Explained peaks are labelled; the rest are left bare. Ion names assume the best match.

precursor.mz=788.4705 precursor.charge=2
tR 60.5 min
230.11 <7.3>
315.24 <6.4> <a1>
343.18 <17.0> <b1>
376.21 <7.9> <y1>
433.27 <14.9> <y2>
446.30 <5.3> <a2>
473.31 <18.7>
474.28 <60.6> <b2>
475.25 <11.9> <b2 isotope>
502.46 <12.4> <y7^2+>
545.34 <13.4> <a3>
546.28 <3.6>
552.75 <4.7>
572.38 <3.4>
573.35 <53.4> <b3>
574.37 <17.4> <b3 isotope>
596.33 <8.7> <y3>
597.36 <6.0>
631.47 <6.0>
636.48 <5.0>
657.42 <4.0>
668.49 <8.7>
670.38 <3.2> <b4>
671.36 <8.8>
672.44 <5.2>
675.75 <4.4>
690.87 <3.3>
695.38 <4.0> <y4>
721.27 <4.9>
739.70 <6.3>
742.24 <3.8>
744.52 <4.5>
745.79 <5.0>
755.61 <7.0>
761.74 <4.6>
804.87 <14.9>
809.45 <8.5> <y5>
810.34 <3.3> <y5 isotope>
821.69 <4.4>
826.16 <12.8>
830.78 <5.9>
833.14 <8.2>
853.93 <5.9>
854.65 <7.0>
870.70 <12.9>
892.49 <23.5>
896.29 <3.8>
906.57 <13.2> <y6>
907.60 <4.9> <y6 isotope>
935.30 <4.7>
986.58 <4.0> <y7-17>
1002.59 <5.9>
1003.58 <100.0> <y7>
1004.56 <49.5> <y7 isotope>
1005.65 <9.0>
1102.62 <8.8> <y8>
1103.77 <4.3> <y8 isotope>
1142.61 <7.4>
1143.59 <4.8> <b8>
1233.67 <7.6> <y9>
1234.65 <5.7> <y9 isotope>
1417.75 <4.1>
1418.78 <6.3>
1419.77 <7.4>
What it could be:
1) [TMT6plex]-IMVPPNVYGK[TMT6plex] (very strong)
Modified residues: a TMT 6/10/11-plex tag on the N-terminus and a TMT 6/10/11-plex tag on K10 | Chemical formula: C68[13C]8H124N14[15N]2O17S | Monoisotopic mass: 1574.9260 Da | Precursor mass error: +0.3 ppm | Intensity explained: 63% | Cleavages seen: 9 of 9 | Protein: H(+)-transporting two-sector ATPase (PECAL_1P32210, A0A8J2WTM8) | Protein positions: 161-170 | Species: Pelagomonas calceolata | Neutral mass: 1574.926 Da | Residues whose order the peaks leave open: none

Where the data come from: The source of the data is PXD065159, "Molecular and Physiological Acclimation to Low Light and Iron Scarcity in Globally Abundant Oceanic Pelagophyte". The sample was taken from Pelagomonas calceolata. Sample conditions: strain: CCMP1756; material: cells; medium: Aquil synthetic seawater; mixed conditions: iron replete, deplete and resupply at high and low light, day and night, plus pooled reference; fraction: 10. Peptides were generated by digestion with trypsin. Which instrument and fragmentation? LTQ Orbitrap Velos and CID. Low-resolution MS/MS; allow 0.5 m/z on fragment masses.